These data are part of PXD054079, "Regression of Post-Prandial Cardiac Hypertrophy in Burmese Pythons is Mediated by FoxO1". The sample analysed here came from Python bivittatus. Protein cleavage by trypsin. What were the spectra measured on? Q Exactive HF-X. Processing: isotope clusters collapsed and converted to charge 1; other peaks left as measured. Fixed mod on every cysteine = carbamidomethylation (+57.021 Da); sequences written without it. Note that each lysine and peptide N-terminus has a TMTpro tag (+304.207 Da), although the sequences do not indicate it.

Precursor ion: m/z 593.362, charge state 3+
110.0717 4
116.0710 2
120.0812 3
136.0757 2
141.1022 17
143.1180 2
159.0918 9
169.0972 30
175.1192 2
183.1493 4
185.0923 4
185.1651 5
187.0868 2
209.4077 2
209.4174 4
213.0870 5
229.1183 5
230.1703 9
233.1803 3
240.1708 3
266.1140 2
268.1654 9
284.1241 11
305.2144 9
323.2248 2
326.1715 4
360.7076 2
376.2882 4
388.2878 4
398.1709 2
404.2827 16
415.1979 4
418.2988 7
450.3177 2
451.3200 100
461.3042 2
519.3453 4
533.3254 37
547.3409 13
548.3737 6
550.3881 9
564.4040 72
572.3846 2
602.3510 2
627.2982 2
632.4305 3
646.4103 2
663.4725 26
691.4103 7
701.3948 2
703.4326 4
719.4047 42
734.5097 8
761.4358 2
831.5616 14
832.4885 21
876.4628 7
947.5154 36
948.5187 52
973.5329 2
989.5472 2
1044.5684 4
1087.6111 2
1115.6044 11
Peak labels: 451.3200: y1, 564.4040: y2, 663.4725: y3, 734.5097: y4, 831.5616: y5, 404.2827: b1, 533.3254: b2, 719.4047: b3, 832.4885: b4, 947.5154: b5, 1044.5684: b6, 1115.6044: b7, 701.3948: b3-H2O, 376.2882: a1, 691.4103: a3, 1087.6111: a7, 141.1022: PA-CO internal, 169.0972: PA internal, 185.0923: DP-CO internal, 213.0870: DP internal, 229.1183: LD internal, 268.1654: PAV internal, 284.1241: DPA internal, 326.1715: LDP internal, 415.1979: WLD internal, 159.0918: W immonium, 305.2144: whole tag
Interpretation: VEWLDPAVLK (prob. 99%)
Monoisotopic mass: 1777.0635 Da
Cleavages seen: 9 of 9
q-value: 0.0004
Protein: NADH dehydrogenase [ubiquinone] 1 alpha subcomplex assembly factor 3 (NDUFAF3, A0A9F5IRL0)